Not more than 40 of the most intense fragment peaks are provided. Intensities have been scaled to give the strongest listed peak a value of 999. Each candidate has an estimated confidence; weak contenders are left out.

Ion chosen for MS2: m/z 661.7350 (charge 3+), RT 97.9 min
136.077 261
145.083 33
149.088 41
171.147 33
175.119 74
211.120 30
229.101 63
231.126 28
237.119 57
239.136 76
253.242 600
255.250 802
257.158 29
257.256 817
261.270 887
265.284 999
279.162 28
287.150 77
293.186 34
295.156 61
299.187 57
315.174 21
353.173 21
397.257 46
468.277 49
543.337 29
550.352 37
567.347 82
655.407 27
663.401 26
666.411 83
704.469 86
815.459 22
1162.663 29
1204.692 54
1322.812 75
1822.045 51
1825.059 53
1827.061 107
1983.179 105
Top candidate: (tmtpro)-YVVISQGLDK(tmtpro)PR - very likely
Mods: a TMTpro tag on the N-terminus and a TMTpro tag on K10 | Elemental formula: C78[13C]14H153N19[15N]4O24 | Mass error: +1.1 ppm | Share of listed intensity explained: 13% | Bonds covered: 6 of 11 | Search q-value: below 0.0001 | Measured neutral mass: 1982.183 Da | Residues the ladder does not order: S5-D9, K10-P11
Ions assigned:
136.077 261 imm Y
145.083 33 ?
149.088 41 ?
171.147 33 ?
175.119 74 y1
211.120 30 ?
229.101 63 ?
231.126 28 ?
237.119 57 ?
239.136 76 ?
253.242 600 ?
255.250 802 ?
257.158 29 ?
257.256 817 ?
261.270 887 ?
265.284 999 ?
279.162 28 ?
287.150 77 ?
293.186 34 ?
295.156 61 ?
299.187 57 ?
315.174 21 ?
353.173 21 ?
397.257 46 ?
468.277 49 b1
543.337 29 ?
550.352 37 ?
567.347 82 b2
655.407 27 ?
663.401 26 ?
666.411 83 b3
704.469 86 y3
815.459 22 ?
1162.663 29 ?
1204.692 54 y8
1322.812 75 ?
1822.045 51 ?
1825.059 53 ?
1827.061 107 ?
1983.179 105 p

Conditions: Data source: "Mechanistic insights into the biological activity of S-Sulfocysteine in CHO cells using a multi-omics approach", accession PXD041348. The sample was obtained from Cricetulus griseus. Experimental condition: run type: fraction series; strain: CHO-K1 GS; material: cells; extract: tryptic peptides, high pH reversed-phase fraction; fraction: fraction 4. enzyme=trypsin. Which instrument? timsTOF Pro.